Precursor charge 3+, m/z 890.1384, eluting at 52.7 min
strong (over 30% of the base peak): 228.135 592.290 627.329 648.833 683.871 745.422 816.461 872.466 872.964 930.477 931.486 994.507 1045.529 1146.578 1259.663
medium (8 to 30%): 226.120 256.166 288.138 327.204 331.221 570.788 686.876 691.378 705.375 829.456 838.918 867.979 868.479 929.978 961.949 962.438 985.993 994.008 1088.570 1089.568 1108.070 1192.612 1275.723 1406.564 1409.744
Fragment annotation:
745.422	y7
816.461	y8 +A
931.486	y9 +D
1045.529	y10 +N
1146.578	y11 +T
1259.663	y12 +I
686.876	y13 2+ +L
1192.612	y23 2+
592.290	b11 2+
648.833	b12 2+ +L
1409.744	b13 +L
705.375	b13 2+
Candidate sequences:
1. [Carbamyl]-LKAEGDRSPADLLITNDAGSLELAR (confidence 25%)
2. LK[Carbamyl]AEGDRSPADLLITNDAGSLELAR (confidence 10%)
Same sequence; the site is what is uncertain.
Neutral mass: 2667.393 Da

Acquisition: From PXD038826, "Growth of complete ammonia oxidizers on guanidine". Sample from Candidatus Nitrospira inopinata. The protein sample was treated with trypsin for digestion. Spectra were recorded on Q Exactive HF using HCD fragmentation.